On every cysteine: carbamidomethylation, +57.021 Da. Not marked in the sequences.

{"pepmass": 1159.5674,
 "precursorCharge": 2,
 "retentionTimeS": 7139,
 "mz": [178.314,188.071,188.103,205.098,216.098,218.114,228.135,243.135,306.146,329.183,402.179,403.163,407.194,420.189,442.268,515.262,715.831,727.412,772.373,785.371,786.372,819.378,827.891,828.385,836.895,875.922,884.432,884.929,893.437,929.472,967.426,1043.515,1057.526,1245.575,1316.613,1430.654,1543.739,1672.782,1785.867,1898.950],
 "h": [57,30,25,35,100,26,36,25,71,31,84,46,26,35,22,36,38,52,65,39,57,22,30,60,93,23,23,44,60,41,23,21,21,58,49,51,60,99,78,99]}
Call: SSSPRVLSN(deam)NSDANLELINTW
Confidence in the match: fairly confident, 95%
Mods: deamidation on N9 | Elemental formula: C98H156N28O37 | Theoretical neutral mass: 2317.1186 Da | Matched intensity: 84% | Cleavages seen: 13 of 20 | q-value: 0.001 | Protein match: Plasma protease C1 inhibitor (SERPING1, P05155) | Location: 245-265 | Organism: Homo sapiens | Measured neutral mass: 2317.120 Da
Matched peaks: 216.098 = int NT | 1672.782 = b16 | 1898.950 = b18 | 836.895 = b16^2+ | 402.179 = y3-H2O | 1785.867 = b17 | 306.146 = y2 | 772.373 = b15^2+ | 1543.739 = b15 | 828.385 = b16-NH3^2+ | 893.437 = b17^2+ | 1245.575 = b12 | 727.412 = b7 | 1430.654 = b14 | 1316.613 = b13 | 403.163 = y3-NH3 | 884.929 = b17-NH3^2+ | 929.472 = b9 | 715.831 = b14^2+ | 228.135 = int NL | 515.262 = b5 | 420.189 = y3 | 205.098 = y1 | 329.183 = int INT | 827.891 = b16-H2O^2+ | 243.135 = int LE | 188.103 = int NT-CO | 884.432 = b17-H2O^2+ | 442.268 = int LINT | 1043.515 = b10 | 1057.526 = b20^2+

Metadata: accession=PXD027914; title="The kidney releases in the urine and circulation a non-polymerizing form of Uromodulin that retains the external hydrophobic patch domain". Organism: Homo sapiens. Sample conditions: method: Orbitrap Fusion Lumos, chymotrypsin digest, EThcD. Enzyme: chymotrypsin. MS2 fragmentation method: HCD.